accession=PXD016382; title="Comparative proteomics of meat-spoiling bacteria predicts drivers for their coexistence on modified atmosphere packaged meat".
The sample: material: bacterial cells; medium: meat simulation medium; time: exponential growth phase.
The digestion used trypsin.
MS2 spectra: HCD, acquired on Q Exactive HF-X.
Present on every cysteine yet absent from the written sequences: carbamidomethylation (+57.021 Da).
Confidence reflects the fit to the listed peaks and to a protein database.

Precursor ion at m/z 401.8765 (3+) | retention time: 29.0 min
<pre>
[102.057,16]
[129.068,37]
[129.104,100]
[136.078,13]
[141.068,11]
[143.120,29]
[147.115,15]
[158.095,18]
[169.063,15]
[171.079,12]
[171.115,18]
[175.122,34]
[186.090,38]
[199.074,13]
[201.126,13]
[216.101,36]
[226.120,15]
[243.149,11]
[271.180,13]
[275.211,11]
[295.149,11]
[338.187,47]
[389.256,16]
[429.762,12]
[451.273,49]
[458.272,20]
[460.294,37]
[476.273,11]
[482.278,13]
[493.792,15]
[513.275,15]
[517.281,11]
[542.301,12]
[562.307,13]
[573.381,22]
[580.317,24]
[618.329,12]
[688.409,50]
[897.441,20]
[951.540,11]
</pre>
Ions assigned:
175.12: y1
517.28: y4
618.33: y5
158.10: y1-NH3
271.18: y2-NH3
226.12: b2-H2O
171.08: b3-NH3++
Peptide: DKNIDTDNLR
Certainty: 90%
Mods: none
Molecular formula: C48H82N16O20
Error: +15.4 ppm
Cleavages seen: 3 of 9
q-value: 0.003
Protein match: Adenylosuccinate synthetase (purA, A0A2R8A4T9)
Protein positions: 88-97